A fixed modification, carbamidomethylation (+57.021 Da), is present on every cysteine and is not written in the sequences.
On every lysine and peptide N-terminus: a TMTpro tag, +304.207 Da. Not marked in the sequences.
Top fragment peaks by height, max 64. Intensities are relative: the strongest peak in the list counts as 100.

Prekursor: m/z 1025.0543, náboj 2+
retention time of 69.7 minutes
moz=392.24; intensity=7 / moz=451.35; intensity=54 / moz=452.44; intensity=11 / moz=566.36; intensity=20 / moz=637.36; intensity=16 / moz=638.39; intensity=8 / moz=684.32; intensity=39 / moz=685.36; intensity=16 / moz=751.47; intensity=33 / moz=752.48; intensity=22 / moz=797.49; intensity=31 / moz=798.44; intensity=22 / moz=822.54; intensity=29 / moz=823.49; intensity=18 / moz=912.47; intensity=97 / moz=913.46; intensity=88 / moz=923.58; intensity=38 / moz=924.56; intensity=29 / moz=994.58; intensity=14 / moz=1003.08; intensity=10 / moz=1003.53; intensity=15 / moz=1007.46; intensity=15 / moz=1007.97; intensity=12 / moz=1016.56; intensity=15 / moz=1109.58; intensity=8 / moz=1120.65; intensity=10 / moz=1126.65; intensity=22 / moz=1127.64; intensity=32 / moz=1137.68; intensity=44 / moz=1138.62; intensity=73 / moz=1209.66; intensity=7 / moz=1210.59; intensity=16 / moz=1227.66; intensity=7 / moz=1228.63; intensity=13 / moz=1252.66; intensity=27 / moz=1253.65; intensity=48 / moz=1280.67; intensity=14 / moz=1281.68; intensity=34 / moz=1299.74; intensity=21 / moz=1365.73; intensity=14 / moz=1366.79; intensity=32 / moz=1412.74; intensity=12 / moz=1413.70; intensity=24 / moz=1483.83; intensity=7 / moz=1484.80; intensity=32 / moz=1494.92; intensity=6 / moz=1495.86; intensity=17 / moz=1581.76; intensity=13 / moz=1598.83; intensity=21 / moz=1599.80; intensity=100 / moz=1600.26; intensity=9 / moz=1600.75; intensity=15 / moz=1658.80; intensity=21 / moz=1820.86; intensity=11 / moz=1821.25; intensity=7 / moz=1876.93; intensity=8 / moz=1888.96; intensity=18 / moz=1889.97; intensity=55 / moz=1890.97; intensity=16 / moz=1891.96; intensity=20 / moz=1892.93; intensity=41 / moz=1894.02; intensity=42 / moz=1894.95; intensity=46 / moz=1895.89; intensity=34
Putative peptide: SYEIDLTTANADK - 99%
Mods: only the fixed ones; Formula: C77[13C]14H147N17[15N]4O31; Calculated monoisotopic mass: 2048.0923 Da; Error: +0.9 ppm; Share of listed intensity explained: 39%; Measured neutral mass: 2048.094 Da; Residues the ladder does not order: L6-T7
Peak labels: 392.24 b1; 451.35 y1; 452.44 y1 isotope; 566.36 y2; 637.36 y3; 638.39 y3 isotope; 684.32 b3; 685.36 b3 isotope; 751.47 y4; 797.49 b4; 822.54 y5; 823.49 y5 isotope; 912.47 b5; 923.58 y6; 924.56 y6 isotope; 1120.65 y8-NH3; 1126.65 b7; 1137.68 y8; 1209.66 b8-H2O; 1227.66 b8; 1252.66 y9; 1280.67 b9-H2O; 1365.73 y10; 1412.74 b10; 1483.83 b11; 1494.92 y11; 1581.76 b12-NH3; 1598.83 b12

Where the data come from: Species sampled: Streptomyces formicae. Sample details: material: whole-cell biomass; medium: SFM agar; time: 5 days growth. The protease used was trypsin. MS2 spectra: CID, acquired on Orbitrap Eclipse. Low-resolution MS/MS; allow 0.5 m/z on fragment masses.